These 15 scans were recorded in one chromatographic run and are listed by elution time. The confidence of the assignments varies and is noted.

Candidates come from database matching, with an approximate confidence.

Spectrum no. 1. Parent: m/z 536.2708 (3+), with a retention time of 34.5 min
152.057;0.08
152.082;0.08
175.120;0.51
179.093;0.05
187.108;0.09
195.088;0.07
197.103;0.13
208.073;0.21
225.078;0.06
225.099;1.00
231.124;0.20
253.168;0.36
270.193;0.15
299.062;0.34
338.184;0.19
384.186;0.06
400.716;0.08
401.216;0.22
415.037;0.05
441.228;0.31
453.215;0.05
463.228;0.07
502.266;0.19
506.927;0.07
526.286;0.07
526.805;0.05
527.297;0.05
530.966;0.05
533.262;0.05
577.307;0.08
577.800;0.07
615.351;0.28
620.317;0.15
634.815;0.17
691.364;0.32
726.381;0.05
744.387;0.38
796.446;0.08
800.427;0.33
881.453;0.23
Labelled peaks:
175.120 y1
401.216 y3
502.266 y4
615.351 y5
744.387 y6
881.453 y7
441.228 y7++
577.307 y10++
634.815 y11++
691.364 y12++
506.927 y13+++
225.099 b2
338.184 b3
453.215 b4
384.186 y3-NH3
726.381 y6-H2O
197.103 a2
Peptide: SHIDGSKHELTPER via the M+1 peak
Match confidence: 99%
Share of listed intensity explained: 60%; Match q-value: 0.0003; Species: Ruegeria pomeroyi; Residues the ladder does not order: G5-K7, P12-E13

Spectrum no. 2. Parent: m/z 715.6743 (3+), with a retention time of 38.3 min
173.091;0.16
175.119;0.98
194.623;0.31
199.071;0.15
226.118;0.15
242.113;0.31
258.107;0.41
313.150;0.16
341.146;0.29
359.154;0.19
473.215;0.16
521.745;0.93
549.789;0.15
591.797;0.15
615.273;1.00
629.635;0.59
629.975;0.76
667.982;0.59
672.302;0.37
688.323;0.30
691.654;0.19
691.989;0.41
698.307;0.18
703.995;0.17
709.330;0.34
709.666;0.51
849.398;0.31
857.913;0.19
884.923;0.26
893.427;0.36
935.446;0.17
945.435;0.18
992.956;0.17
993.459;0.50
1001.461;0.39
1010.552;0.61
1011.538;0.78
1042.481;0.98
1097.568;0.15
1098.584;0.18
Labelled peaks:
175.119 y1
194.623 y3++
857.913 y14++
893.427 y15++
629.635 y16+++
1001.461 y17++
667.982 y17+++
691.654 y18+++
258.107 b3
359.154 b4
615.273 b11++
591.797 y10-NH3++
849.398 y14-NH3++
884.923 y15-NH3++
935.446 y16-NH3++
992.956 y17-NH3++
341.146 b4-H2O
709.330 parent-H2O+++
709.666 parent-NH3+++
629.975 y16+++ isotope
691.989 y18+++ isotope
993.459 y17-NH3++ isotope
Peptide: AADTAEEQERQQAQAEGRR via the M+1 peak
Match confidence: 90%
Share of listed intensity explained: 60%; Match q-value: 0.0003; Species: Ruegeria pomeroyi; Residues the ladder does not order: E6-Q11, Q12-E16, G17-R18

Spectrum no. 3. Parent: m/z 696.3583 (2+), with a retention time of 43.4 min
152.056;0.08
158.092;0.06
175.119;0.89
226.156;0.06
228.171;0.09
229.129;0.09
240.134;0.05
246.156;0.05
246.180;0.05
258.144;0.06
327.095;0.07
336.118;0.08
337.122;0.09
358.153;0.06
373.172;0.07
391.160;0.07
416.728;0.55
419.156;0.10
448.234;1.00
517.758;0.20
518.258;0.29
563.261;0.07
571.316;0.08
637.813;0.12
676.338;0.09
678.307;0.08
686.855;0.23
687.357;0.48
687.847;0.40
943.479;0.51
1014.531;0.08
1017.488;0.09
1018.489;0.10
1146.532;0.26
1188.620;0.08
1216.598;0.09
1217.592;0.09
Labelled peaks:
175.119 y1
246.156 y2
448.234 y4
563.261 y5
676.338 y6
416.728 y7++
517.758 y9++
228.171 b2
943.479 b8
1014.531 b9
1216.598 b11
158.092 y1-NH3
229.129 y2-NH3
1017.488 y9-NH3
1146.532 y10-NH3
637.813 y11-NH3++
686.855 parent-H2O++
240.134 internal-KE-H2O
258.144 internal-KE
518.258 y9++ isotope
687.357 parent-H2O++ isotope
1018.489 y9-NH3 isotope
1217.592 b11 isotope
Peptide: VKESDRIDAMAR via the M+1 peak
Match confidence: 99%
Share of listed intensity explained: 80%; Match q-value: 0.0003; Species: Ruegeria pomeroyi; Residues the ladder does not order: V1-K2, S4-D5

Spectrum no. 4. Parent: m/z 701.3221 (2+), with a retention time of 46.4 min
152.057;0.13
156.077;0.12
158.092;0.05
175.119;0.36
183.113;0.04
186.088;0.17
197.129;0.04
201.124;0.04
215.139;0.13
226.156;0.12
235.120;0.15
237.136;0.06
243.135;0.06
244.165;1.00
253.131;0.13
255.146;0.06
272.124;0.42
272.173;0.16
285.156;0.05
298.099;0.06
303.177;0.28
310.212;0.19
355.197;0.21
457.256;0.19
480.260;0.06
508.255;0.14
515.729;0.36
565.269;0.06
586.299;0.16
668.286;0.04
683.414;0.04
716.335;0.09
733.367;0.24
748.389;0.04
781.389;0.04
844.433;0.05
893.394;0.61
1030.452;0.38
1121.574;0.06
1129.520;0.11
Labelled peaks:
175.119 y1
272.173 y2
457.256 y4
586.299 y5
733.367 y6
893.394 y7
1030.452 y8
515.729 y8++
1129.520 y9
565.269 y9++
272.124 b3
508.255 b5
668.286 b6
158.092 y1-NH3
255.146 y2-NH3
716.335 y6-NH3
480.260 a5
186.088 internal-AN
237.136 internal-VH
298.099 internal-HC(cam)
Peptide: AAEVHC(cam)FEANPR via the M+1 peak
Match confidence: 99%
Share of listed intensity explained: 56%; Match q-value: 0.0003; Species: Ruegeria pomeroyi; Residues the ladder does not order: A1-E3, A9-N10

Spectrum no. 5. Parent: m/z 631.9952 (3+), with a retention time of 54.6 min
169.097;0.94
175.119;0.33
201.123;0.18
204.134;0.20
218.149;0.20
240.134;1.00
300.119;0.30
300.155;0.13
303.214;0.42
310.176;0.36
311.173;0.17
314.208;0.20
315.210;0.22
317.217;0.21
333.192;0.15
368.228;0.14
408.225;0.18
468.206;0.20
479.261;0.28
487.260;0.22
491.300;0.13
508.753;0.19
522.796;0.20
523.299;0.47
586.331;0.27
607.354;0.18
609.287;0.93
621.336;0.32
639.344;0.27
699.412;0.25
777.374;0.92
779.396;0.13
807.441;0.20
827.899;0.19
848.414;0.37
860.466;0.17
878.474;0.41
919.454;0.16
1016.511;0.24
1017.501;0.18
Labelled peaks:
310.176 y2
609.287 y5
777.374 y7
848.414 y8
919.454 y9
1016.511 y10
508.753 y10++
639.344 b7
807.441 b9
878.474 b10
479.261 b5-H2O
240.134 b5-H2O++
621.336 b7-H2O
311.173 b7-H2O++
860.466 b10-H2O
169.097 internal-PA
300.119 internal-PSD
368.228 internal-AAKP
408.225 internal-PAAPA
468.206 internal-PAPSD
Peptide: EAAKPAAPAAPAAPAPSDYK
Match confidence: 90%
Share of listed intensity explained: 63%; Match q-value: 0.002; Species: Ruegeria pomeroyi; Peptide ends: one end was not made by the enzyme; Residues the ladder does not order: E1-A7, P8-A9, P14-A15, P16-D18, Y19-K20

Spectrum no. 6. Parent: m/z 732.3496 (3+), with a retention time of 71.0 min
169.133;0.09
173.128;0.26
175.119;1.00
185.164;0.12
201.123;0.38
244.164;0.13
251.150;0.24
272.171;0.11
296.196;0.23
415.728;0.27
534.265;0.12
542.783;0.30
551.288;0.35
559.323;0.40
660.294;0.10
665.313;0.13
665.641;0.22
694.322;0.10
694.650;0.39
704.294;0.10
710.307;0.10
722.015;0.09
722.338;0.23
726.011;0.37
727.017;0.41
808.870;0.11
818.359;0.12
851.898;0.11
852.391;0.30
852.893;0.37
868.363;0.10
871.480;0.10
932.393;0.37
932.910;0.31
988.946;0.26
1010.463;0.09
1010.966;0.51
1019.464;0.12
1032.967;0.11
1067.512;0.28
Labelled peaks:
175.119 y1
559.323 y5
415.728 y7++
551.288 y9++
665.313 y17+++
694.322 y18+++
201.123 b2
818.359 b14++
1010.463 b18++
542.783 y9-NH3++
808.870 y14-NH3++
851.898 y15-H2O++
852.391 y15-NH3++
932.393 y16-NH3++
988.946 y17-NH3++
296.196 b3-H2O
173.128 a2
726.011 parent-H2O+++
852.893 y15-NH3++ isotope
1010.966 b18++ isotope
Peptide: LSLC(cam)SSC(cam)LGDRDRDLAAER via the M+1 peak
Match confidence: 85%
Other possibilities: another sequence or form, 15%
Share of listed intensity explained: 64%; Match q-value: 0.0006; Species: Ruegeria pomeroyi; Residues the ladder does not order: L3-D10, R11-D12, R13-D14, L15-E18

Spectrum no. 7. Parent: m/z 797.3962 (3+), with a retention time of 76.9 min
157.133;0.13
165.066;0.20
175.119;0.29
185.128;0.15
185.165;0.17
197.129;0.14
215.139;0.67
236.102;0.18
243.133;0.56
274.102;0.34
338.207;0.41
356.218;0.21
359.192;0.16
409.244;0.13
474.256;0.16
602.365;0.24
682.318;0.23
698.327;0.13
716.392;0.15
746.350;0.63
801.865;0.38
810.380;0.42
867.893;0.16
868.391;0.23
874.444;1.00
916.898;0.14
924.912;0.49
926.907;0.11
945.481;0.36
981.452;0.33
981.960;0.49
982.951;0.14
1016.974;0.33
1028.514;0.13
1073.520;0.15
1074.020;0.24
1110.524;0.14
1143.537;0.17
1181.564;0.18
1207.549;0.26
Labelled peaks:
175.119 y1
602.365 y5
746.350 y14++
810.380 y15++
867.893 y16++
924.912 y17++
981.452 y18++
1016.974 y19++
1073.520 y20++
243.133 b2
356.218 b3
945.481 y9-NH3
801.865 y15-NH3++
338.207 b3-H2O
409.244 b4-H2O
215.139 a2
157.133 internal-LA-CO
185.128 internal-LA
274.102 internal-ASD
868.391 y16++ isotope
981.960 y18++ isotope
1074.020 y20++ isotope
Peptide: ELLALNDQPGQSC(cam)SASDSIARR via the M+2 peak
Match confidence: 90%
Share of listed intensity explained: 66%; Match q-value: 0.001; Species: Ruegeria pomeroyi; Residues the ladder does not order: E1-L2, P9-D17, S18-R21

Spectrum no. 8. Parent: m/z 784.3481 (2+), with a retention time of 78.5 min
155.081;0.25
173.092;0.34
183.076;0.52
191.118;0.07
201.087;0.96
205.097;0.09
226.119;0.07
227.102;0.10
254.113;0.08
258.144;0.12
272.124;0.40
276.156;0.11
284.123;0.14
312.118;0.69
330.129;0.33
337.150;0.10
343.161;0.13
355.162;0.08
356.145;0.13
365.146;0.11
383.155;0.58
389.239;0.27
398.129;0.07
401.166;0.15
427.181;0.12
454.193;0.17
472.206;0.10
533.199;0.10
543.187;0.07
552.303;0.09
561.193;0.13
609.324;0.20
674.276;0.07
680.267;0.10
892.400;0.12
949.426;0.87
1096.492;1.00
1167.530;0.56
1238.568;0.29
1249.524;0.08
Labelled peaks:
276.156 y2
389.239 y3
552.303 y4
609.324 y5
892.400 y8
949.426 y9
1096.492 y10
1167.530 y11
1238.568 y12
201.087 b2
330.129 b3
401.166 b4
472.206 b5
258.144 y2-H2O
183.076 b2-H2O
312.118 b3-H2O
383.155 b4-H2O
454.193 b5-H2O
173.092 a2
205.097 internal-FG
254.113 internal-AEA-H2O
272.124 internal-AEA
343.161 internal-AEAA
Peptide: EAEAAFGN(-nh3)GEGYLEK
Match confidence: 70%
Other possibilities: another sequence or form, 30%

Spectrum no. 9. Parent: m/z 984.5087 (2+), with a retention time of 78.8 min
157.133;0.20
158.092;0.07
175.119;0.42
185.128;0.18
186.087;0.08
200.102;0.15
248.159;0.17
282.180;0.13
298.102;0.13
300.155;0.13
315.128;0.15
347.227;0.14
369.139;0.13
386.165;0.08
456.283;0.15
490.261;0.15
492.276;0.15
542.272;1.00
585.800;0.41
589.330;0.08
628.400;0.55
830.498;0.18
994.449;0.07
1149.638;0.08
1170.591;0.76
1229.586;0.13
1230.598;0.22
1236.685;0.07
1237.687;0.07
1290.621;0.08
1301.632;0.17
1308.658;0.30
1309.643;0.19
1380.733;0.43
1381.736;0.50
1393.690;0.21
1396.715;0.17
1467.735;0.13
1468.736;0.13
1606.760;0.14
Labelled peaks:
248.159 y2
347.227 y3
628.400 y6
830.498 y8
1149.638 y11
1236.685 y12
1396.715 y13
1467.735 y14
185.128 b2
456.283 y9-H2O++
157.133 a2
282.180 internal-PAL
300.155 internal-TTP
315.128 internal-QGE
386.165 internal-QGEA
1237.687 y12 isotope
1468.736 y14 isotope
Peptide: AIQGEAC(cam)SGYVTTPALVTK via the M+2 peak
Match confidence: 98%
Share of listed intensity explained: 31%; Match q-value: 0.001; Species: Ruegeria pomeroyi; Residues the ladder does not order: A1-I2, Q3-E5, G9-V11, P14-L16, T18-K19

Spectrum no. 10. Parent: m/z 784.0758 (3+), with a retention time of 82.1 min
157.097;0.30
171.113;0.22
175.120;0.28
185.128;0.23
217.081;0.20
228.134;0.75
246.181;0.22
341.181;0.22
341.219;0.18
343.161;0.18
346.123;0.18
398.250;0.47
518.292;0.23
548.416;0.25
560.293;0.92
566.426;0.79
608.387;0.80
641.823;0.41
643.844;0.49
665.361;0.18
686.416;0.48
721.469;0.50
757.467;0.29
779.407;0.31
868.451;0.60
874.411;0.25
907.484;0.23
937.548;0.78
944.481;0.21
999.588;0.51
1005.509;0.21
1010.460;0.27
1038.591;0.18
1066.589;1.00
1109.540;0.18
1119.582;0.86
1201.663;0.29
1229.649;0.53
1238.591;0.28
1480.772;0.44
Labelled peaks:
246.181 y2
518.292 y6
665.361 y7
779.407 y8
1119.582 y11
560.293 y11++
641.823 y12++
398.250 b3
608.387 b5
721.469 b6
937.548 b8
1066.589 b9
1229.649 b10
944.481 b16++
1038.591 a9
1201.663 a10
171.113 internal-AV
217.081 internal-TD
228.134 internal-GAV
341.181 internal-PDK
346.123 internal-TDE
Peptide: RQIPIITDEYPDKNFGSGAVK via the M+2 peak
Match confidence: 90%
Share of listed intensity explained: 60%; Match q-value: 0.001; Species: Ruegeria pomeroyi; Residues the ladder does not order: R1-I3, P4-I5, T7-D8, P11-K13, S17-A19, V20-K21

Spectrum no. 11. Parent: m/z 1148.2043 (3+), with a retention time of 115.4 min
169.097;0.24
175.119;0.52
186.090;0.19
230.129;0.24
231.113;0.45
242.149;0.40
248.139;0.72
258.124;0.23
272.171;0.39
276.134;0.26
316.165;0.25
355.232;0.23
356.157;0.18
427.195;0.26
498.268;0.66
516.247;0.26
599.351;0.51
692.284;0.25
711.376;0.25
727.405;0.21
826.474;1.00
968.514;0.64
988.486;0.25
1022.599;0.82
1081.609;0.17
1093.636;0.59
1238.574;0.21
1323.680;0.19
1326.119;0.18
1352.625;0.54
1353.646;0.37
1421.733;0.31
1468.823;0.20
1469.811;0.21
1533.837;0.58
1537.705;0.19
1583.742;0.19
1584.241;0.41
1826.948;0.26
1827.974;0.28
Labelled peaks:
175.119 y1
599.351 y5
727.405 y6
988.486 y8
1238.574 y10
1352.625 y12
1537.705 y14
1326.119 y24++
1583.742 y29++
276.134 b2
258.124 b2-H2O
356.157 b3-NH3
427.195 b4-NH3
248.139 a2
316.165 internal-FPA
516.247 internal-PAFAE
1584.241 y29++ isotope
Peptide: QFPAFAEPSLHGQAFFENAGGSYTC(cam)QPVIDR via the M+1 peak
Match confidence: 90%
Share of listed intensity explained: 38%; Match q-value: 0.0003; Species: Ruegeria pomeroyi; Residues the ladder does not order: Q1-F2, P3-E7, P8-E17, N18-A19, S22-Y23, T24-C25, P27-D30

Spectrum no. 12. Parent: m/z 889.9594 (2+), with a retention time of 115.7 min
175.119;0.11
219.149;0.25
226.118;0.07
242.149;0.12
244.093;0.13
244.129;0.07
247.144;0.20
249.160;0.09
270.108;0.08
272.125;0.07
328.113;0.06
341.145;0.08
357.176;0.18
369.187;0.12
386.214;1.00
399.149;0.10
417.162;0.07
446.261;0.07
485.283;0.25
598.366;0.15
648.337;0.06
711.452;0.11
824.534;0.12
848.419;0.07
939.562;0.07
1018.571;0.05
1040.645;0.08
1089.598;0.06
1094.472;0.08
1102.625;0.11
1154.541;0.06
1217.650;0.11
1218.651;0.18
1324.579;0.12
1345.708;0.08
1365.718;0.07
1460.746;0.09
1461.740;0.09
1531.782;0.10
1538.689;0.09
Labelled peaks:
175.119 y1
386.214 y4
485.283 y5
598.366 y6
711.452 y7
824.534 y8
939.562 y9
1102.625 y10
1217.650 y11
1345.708 y13
1460.746 y14
1531.782 y15
247.144 b2
369.187 y4-NH3
219.149 a2
244.093 internal-ADG
1218.651 y11 isotope
1461.740 y14 isotope
Peptide: VFADGADYDLLLVPGGR via the M+1 peak
Match confidence: 99%
Share of listed intensity explained: 64%; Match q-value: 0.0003; Species: Ruegeria pomeroyi; Residues the ladder does not order: V1-F2, G5-A6, P14-G16

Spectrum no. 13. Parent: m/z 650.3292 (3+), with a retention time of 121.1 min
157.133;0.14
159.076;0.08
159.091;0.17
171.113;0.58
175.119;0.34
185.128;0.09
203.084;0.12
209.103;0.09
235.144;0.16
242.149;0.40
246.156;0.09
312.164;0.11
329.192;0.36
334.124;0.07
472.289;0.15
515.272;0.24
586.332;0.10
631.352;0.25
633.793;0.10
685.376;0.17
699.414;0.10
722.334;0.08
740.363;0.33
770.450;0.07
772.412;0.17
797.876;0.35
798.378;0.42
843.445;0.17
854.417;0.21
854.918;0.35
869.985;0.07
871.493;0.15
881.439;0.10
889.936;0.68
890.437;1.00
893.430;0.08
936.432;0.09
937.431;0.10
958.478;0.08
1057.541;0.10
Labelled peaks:
175.119 y1
329.192 y3
515.272 y4
685.376 y6
772.412 y7
843.445 y8
958.478 y9
1057.541 y10
740.363 y14++
797.876 y15++
854.417 y16++
889.936 y17++
171.113 b2
242.149 b3
312.164 y3-NH3
157.133 internal-AL-CO
159.076 internal-AS
185.128 internal-AL
159.091 W immonium
798.378 y15++ isotope
854.918 y16++ isotope
890.437 y17++ isotope
Peptide: AVALDTIADVDASGLWPGR and a sodium ion in place of a proton (+21.982 Da), position not fixed by the fragments
Match confidence: 90%
Species: Ruegeria pomeroyi

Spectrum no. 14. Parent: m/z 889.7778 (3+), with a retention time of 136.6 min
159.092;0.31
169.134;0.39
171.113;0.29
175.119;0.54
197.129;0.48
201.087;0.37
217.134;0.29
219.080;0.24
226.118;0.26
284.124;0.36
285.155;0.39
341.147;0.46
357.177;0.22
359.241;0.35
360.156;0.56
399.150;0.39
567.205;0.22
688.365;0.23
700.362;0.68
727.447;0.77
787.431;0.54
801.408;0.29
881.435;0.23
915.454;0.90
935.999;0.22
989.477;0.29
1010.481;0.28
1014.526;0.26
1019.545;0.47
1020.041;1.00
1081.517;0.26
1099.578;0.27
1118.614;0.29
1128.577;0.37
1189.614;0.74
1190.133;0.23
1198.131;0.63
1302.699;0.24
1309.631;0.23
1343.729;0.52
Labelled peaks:
175.119 y1
727.447 y6
1118.614 y9
1343.729 y11
219.080 b2
Peptide: AM(ox)VPTGTFEELMPQDYLPTQLLR via the M+1 peak
Match confidence: 50%
Other possibilities: AMVPTGTFEELM(ox)PQDYLPTQLLR via the M+1 peak, 5%; another sequence or form, 45%
The doubt is over which residue is modified.

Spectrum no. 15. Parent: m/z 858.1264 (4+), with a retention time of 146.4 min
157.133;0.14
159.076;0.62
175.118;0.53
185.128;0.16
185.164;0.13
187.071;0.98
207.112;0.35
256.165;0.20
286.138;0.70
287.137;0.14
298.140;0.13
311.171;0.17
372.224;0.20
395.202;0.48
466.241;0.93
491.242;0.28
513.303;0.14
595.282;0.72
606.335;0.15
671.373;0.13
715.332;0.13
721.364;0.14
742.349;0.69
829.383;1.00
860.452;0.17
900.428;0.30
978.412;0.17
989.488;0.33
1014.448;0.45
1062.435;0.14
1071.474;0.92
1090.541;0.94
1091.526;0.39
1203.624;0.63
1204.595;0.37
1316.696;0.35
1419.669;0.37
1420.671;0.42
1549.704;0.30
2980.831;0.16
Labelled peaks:
175.118 y1
395.202 y3
466.241 y4
595.282 y5
298.140 y5++
742.349 y6
829.383 y7
900.428 y8
1014.448 y10
1071.474 y11
1549.704 y15
157.133 internal-IA-CO
159.076 internal-AS
185.128 internal-IA
187.071 internal-EG
286.138 internal-DLG
Peptide: DN(deam)IAGSNQNEGGSYGIHYSYDLGGGASFEAGYR via the M+2 peak
Match confidence: 25%
Other possibilities: DNIAGSNQNEGGSYGIHYSYDLGGGASFEAGYR via the M+3 peak, 20%; DNIAGSNQN(deam)EGGSYGIHYSYDLGGGASFEAGYR via the M+2 peak, 20%; DNIAGSN(deam)QNEGGSYGIHYSYDLGGGASFEAGYR via the M+2 peak, 20%; another sequence or form, 15%
The extra dalton could be deamidation or an isotope peak.
Species: Ruegeria pomeroyi

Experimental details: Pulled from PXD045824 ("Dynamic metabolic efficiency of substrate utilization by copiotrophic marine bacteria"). Organisms in this study: Alteromonas macleodii and Ruegeria pomeroyi DSS-3. Sample conditions: strain: DSS-3; material: cells; medium: acetate. Enzyme: trypsin. Instrument for these spectra: Orbitrap Fusion.